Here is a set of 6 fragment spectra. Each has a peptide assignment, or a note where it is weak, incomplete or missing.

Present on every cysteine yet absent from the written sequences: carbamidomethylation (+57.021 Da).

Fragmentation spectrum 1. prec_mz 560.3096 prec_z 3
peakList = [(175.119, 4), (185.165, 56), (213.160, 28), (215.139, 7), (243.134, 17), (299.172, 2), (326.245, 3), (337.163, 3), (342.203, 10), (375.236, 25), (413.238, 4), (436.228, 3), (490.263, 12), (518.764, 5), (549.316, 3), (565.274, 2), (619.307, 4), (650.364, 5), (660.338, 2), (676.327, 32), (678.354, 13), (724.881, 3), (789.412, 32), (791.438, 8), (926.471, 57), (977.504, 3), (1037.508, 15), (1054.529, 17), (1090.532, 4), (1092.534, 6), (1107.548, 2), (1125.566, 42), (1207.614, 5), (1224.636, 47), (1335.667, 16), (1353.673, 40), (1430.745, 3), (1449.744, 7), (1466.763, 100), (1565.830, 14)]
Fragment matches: nothing assigned
Candidates, best first: no confident match

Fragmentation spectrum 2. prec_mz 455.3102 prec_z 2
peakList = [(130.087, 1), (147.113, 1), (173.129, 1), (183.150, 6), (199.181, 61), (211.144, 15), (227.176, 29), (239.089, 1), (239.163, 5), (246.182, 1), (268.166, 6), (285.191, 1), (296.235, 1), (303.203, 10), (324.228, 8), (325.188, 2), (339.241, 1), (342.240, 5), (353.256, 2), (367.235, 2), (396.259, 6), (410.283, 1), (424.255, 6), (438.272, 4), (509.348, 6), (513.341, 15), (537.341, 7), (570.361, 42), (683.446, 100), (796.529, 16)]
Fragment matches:
* 147.113 = y1+
* 246.182 = y2+
* 303.203 = y3+
* 513.341 = y5+
* 570.361 = y6+
* 683.446 = y7+
* 796.529 = y8+
* 227.176 = b2+
* 130.087 = y1-NH3+
* 285.191 = y3-H2O+
* 199.181 = a2+
* 183.150 = internal PL-CO
* 211.144 = internal PL
* 268.166 = internal LGP
* 325.188 = internal GPLG
* 367.235 = internal PLGV
Candidates, best first:
- LLLGPLGVK (confidence 98%)
Modifications: none
Error: -0.0 ppm
Residues whose order the peaks leave open: P5-L6

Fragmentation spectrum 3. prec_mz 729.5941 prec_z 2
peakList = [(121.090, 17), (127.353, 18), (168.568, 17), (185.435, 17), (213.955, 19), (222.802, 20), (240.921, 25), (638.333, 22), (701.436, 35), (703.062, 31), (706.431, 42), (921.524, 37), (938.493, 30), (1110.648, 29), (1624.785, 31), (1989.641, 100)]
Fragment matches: nothing assigned
Candidates, best first: not identified

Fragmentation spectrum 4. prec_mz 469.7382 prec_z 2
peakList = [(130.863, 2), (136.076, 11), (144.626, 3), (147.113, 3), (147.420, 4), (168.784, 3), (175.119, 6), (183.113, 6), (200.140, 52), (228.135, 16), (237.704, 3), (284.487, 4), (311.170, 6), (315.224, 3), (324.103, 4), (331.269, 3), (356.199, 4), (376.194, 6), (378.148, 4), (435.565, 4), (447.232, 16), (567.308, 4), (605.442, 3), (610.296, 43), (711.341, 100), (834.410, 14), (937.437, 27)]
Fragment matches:
* 175.119 = y1+
* 376.194 = y3+
* 447.232 = y4+
* 610.296 = y5+
* 711.341 = y6+
* 228.135 = b2+
* 311.170 = b3-H2O+
* 200.140 = a2+
* 136.076 = Y immonium
Candidates, best first:
- NLTYASNR (confidence 90%)
Modifications: none
Error: +0.1 ppm
Residues whose order the peaks leave open: N1-L2, S6-N7

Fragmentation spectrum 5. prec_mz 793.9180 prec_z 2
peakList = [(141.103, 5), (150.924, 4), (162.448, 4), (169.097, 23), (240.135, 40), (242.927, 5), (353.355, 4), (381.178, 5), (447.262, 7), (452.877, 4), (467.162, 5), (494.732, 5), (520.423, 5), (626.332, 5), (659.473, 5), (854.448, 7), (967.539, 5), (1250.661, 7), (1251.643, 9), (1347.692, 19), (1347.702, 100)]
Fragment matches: nothing assigned
Candidates, best first: no reliable match

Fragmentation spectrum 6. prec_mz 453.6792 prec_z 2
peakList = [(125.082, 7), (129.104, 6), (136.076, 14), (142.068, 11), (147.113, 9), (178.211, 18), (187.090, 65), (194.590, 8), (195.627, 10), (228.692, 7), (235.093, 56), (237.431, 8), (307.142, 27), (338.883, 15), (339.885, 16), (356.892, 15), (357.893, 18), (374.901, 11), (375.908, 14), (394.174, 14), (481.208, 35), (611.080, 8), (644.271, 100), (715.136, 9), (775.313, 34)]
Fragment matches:
* 147.113 = y1+
* 307.142 = y2+
* 394.174 = y3+
* 481.208 = y4+
* 644.271 = y5+
* 775.313 = y6+
* 129.104 = y1-H2O+
* 235.093 = a2+
* 136.076 = Y immonium
Candidates, best first:
- MMYSSCK (confidence 99%)
Modifications: only the fixed ones
Error: -0.8 ppm
Residues whose order the peaks leave open: none

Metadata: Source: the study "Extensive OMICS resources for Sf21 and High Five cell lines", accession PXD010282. The study covers Spodoptera frugiperda and Trichoplusia ni. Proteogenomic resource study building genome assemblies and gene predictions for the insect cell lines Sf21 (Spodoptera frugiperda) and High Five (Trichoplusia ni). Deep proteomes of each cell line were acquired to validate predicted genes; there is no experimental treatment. Peptides were produced with trypsin as the protease. Fragment peaks have been charge-reduced to 1+ wherever their charge could be determined.